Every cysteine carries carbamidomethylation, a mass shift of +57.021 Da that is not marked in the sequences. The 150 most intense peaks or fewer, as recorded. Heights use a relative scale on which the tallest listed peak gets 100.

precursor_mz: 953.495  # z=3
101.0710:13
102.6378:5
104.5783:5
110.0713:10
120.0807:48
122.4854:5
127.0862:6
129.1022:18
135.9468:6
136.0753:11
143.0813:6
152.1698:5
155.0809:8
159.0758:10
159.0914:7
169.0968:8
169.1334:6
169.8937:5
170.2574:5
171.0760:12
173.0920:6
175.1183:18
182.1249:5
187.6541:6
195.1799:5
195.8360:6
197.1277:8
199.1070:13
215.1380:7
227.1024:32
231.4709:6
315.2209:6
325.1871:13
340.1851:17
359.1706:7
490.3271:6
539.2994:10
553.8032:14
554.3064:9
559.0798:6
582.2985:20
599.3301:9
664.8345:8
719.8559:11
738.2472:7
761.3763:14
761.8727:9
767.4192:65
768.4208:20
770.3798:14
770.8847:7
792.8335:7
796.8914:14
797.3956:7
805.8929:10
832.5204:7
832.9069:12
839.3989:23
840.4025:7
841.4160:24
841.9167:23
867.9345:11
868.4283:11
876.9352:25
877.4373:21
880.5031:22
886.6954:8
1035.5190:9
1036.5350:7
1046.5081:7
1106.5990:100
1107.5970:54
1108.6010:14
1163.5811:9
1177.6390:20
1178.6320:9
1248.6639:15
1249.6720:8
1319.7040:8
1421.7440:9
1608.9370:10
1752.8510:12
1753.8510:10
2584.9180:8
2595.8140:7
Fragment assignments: 175.1183 is y1+ +R, 599.3301 is y5+, 767.4192 is y7+ +PA, 880.5031 is y8+ +I, 1106.5990 is y10+ +PE, 553.8032 is y10++, 1177.6390 is y11+ +A, 1248.6639 is y12+ +A, 1319.7040 is y13+ +A, 839.3989 is b8+, 1035.5190 is b10+ +PV, 1163.5811 is b11+ +Q, 582.2985 is b11++, 719.8559 is b13++ +FQ, 770.3798 is b14++ +T, 805.8929 is b15++ +A, 841.4160 is b16++ +A, 1752.8510 is b17+ +A, 876.9352 is b17++, 169.0968 is b2-NH3+, 761.3763 is b14-H2O++, 796.8914 is b15-H2O++, 832.9069 is b16-NH3++, 867.9345 is b17-H2O++, 127.0862 is internal GP-CO, 143.0813 is internal AA, 155.0809 is internal GP, 169.1334 is internal PV-CO, 173.0920 is internal TA, 197.1277 is internal PV, 199.1070 is internal EP-CO, 227.1024 is internal EP, 325.1871 is internal PVQ, 340.1851 is internal PEI, 101.0710 is imm. Q, 120.0807 is imm. F, 159.0914 is imm. W, 554.3064 is y10++ M+1, 761.8727 is b14-H2O++ M+1, 768.4208 is y7+ M+1, 770.8847 is b14++ M+1, 797.3956 is b15-H2O++ M+1, 840.4025 is b8+ M+1, 841.9167 is b16++ M+1, 868.4283 is b17-H2O++ M+1, 877.4373 is b17++ M+1, 1107.5970 is y10+ M+1, 1108.6010 is y10+ M+2, 1249.6720 is y12+ M+1, 1753.8510 is b17+ M+1
Top candidate: KGPGPWSEPVQFQTAAAPEIPAPPMVR, 90%
Modified residues: none; Elemental formula: C131H200N34O36S; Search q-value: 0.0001; Measured neutral mass: 2857.463 Da

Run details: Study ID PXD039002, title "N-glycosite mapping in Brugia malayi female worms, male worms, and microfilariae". Source organism: Brugia malayi. Experimental condition: material: whole worms; time: adult male; treatment: PNGase F deglycosylation in 18O water; extract: total tryptic peptides (no enrichment). The peptides come from proteins digested with trypsin. Mass spectrometer: Q Exactive.